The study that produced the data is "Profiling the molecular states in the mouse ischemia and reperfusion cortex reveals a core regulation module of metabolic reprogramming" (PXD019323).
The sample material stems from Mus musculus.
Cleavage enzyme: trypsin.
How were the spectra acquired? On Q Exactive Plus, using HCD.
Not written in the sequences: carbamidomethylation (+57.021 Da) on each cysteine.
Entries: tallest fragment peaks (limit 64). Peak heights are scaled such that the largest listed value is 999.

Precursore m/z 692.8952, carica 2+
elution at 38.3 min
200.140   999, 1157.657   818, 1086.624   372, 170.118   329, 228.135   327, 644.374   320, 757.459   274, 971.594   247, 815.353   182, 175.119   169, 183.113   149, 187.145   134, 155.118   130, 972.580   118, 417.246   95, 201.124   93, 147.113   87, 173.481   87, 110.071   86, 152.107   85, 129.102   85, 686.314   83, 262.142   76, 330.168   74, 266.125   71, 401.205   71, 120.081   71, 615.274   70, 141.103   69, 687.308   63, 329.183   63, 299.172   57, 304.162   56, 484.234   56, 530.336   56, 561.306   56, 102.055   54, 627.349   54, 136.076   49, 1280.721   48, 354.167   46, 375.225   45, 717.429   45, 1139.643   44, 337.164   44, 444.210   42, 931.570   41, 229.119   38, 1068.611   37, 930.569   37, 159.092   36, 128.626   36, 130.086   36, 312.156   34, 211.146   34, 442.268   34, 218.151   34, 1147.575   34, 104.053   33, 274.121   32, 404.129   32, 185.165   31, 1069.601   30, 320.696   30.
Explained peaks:
a2	200.140
y9	1157.657
y8	1086.624
b2	228.135
y5	644.374
y6	757.459
y7	971.594
y1	175.119
y3	417.246
internal-DK[+86.0368]	330.168
internal-ADK[+86.0368]	401.205
b3	299.172
y2	304.162
y4	530.336
immonium E	102.055
y5-NH3	627.349
y9-H2O	1139.643
y8-H2O	1068.611
internal-K[+86.0368]IN	442.268
y8-NH3	1069.601
ID: NIADK[+86.0368]INLIER, very likely, 90%
Modified residues: hydroxyisobutyrylation on K5; Elemental formula: C60H105N17O20; Intensity explained: 58%; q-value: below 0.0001; Protein match: DmX-like protein 2 (Dmxl2, Q8BPN8); Protein positions: 1871-1881; Taxon: Mus musculus; Order not fixed by the main ion series: N1-I2